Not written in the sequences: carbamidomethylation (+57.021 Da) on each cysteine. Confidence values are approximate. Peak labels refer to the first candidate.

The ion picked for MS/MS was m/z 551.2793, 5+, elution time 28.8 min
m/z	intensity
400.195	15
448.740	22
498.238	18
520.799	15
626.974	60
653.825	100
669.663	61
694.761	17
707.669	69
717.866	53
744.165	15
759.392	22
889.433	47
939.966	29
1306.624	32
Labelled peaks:
  626.974 y17^3+
  653.825 y12^2+
  669.663 y19^3+
  707.669 y21^3+
  717.866 y13^2+
  759.392 y7
  889.433 y16^2+
  939.966 y17^2+
  1306.624 y12
Candidates, best first:
* IKGWFGGGATDEVKPESPHSVEEAPK (high)
Modified residues: none | Elemental formula: C123H186N32O40 | Mass error: +3.5 ppm | Intensity explained: 82% | Bond coverage: 7 of 25 | Measured neutral mass: 2751.360 Da | Order not shown by the fragments: I1-F5, G8-A9, D11-V13, P15-H19, S20-K26

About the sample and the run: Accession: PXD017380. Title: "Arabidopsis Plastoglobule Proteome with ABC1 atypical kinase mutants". In terms of species, the sample is from Arabidopsis thaliana. Conditions of this sample: strain: Col-0; time: 2.5 weeks growth; medium: soil, 16 hour photoperiod. Proteins were digested with trypsin. Tandem mass spectra were obtained on Q Exactive.